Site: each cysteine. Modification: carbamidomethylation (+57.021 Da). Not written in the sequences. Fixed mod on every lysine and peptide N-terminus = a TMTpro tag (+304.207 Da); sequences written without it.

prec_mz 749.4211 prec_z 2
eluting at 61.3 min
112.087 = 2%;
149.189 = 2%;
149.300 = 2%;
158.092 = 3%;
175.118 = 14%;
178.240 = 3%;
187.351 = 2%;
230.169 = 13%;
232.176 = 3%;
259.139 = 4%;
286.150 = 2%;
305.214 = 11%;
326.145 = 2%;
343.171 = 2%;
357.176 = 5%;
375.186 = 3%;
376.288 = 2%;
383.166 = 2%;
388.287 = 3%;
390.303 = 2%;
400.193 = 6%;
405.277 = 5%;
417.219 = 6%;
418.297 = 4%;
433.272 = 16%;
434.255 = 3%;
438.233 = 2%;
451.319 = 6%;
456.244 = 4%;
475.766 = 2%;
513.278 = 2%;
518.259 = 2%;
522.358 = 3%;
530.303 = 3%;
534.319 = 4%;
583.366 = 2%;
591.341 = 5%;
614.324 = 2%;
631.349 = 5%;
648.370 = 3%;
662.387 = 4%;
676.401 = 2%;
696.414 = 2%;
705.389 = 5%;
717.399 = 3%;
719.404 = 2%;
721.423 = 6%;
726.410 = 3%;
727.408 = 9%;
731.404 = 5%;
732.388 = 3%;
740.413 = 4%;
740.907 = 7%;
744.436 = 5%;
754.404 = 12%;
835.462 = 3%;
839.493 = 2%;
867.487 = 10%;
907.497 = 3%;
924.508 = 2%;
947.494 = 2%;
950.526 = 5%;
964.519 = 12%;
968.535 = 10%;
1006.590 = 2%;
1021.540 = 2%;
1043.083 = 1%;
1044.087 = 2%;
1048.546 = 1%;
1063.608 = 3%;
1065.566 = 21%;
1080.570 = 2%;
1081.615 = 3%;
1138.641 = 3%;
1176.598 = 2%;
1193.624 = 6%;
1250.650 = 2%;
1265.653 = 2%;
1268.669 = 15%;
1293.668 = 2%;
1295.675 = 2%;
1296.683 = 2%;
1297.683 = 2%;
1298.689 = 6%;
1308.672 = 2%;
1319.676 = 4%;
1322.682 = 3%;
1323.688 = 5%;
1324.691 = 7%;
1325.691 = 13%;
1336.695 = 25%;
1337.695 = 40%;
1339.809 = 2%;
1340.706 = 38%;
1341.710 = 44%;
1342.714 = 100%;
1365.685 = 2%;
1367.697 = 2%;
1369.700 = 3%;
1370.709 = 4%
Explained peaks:
* 112.09 = immonium R-NH3
* 158.09 = y1-NH3
* 175.12 = y1
* 286.15 = y2-NH3
* 305.21 = intact tag
* 343.17 = y3-NH3
* 400.19 = y4-NH3
* 405.28 = a1
* 417.22 = y4
* 433.27 = b1
* 513.28 = y5-NH3
* 530.30 = y5
* 534.32 = b2
* 591.34 = b3
* 614.32 = y6-NH3
* 631.35 = y6
* 726.41 = a4
* 727.41 = y7-NH3
* 740.41 = precursor-H2O++
* 740.91 = precursor-NH3++
* 744.44 = y7
* 754.40 = b4
* 839.49 = a5
* 867.49 = b5
* 907.50 = y8
* 947.49 = y9-NH3
* 950.53 = b6-H2O
* 964.52 = y9
* 968.54 = b6
* 1048.55 = y10-NH3
* 1063.61 = b7-H2O
* 1065.57 = y10
* 1081.62 = b7
* 1138.64 = b8
Interpretation: QTGYLTIGGQR - 99%
Modified residues: only the fixed ones
Mass error: +0.3 ppm
Share of listed intensity explained: 31%
Cleavages seen: 9 of 10
Taxon: Homo sapiens

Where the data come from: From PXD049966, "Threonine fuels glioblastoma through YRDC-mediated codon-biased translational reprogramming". The sample originates from Homo sapiens. Sample details: strain: GSC456; material: glioblastoma stem cells; health: glioblastoma; fraction: 04. Peptides were produced with trypsin as the protease. Instrument = Orbitrap Fusion Lumos; fragmentation = HCD.